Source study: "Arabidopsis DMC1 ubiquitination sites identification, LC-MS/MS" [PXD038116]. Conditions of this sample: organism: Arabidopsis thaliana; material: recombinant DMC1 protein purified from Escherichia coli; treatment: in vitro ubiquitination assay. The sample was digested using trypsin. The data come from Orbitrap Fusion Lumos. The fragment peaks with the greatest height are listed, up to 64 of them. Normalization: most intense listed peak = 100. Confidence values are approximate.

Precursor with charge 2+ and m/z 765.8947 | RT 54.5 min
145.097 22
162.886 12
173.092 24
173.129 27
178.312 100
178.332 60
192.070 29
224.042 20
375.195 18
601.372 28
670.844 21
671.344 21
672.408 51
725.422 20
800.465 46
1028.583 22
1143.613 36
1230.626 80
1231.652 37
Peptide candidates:
1. TAQSDDLQALLAER	very high, 99%
Modifications: none
Monoisotopic mass: 1529.7686 Da
Share of listed intensity explained: 55%
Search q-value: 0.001
Precursor neutral mass: 1529.775 Da
Peptide ends: one end was not made by the enzyme
Order not fixed by the main ion series: T1-A2, D6-L7, A12-R14
Interpreted peaks:
  1230.626 y11
  672.408 y6
  800.465 y7
  1143.613 y10
  601.372 y5
  173.092 b2
  1028.583 y9
  145.097 a2
  671.344 y12-NH3²⁺
  670.844 y12-H2O²⁺
  375.195 y3